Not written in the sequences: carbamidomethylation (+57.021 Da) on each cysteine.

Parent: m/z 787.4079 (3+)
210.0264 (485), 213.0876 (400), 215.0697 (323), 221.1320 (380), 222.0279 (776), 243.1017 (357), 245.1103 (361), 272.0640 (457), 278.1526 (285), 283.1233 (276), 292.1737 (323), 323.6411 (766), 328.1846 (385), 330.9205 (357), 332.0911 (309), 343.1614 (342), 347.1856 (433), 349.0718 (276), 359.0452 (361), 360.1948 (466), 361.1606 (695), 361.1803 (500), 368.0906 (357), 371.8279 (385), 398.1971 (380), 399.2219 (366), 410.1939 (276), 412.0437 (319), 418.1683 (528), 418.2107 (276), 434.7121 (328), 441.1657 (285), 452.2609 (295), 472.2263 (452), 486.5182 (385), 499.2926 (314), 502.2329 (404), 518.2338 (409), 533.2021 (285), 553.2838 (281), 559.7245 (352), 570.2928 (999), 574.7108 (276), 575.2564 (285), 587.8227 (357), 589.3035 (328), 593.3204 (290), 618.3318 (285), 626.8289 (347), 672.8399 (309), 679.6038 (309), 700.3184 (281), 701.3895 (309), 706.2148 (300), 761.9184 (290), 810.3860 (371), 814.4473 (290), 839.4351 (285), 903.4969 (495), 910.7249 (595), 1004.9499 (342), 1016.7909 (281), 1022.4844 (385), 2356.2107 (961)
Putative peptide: [-17.0265]-QLYTVLIVNPDVPDLSNDSFK - low, 60%; or other - low, 40%
Peak identities: b5-H2O at 570.29, a3 at 360.19, y9 at 1022.48, y7 at 810.39, b6 at 701.39

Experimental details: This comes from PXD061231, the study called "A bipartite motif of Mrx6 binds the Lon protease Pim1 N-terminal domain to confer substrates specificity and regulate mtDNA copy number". The sample originates from Saccharomyces cerevisiae. The study asks how the Pet20-domain protein Mrx6, with Pet20 and Mam33, regulates mitochondrial DNA copy number in budding yeast through the Lon protease Pim1. Mitochondrial proteomes and immunoprecipitates from wild-type and mutant strains were analysed by LC-MS/MS to find proteins stabilised when the Mrx6-Pim1 interaction is lost. Conditions of this sample: material: mitochondria. The proteins underwent trypsin digestion. Which instrument? impact II. Fragment peaks have been charge-reduced to 1+ wherever their charge could be determined.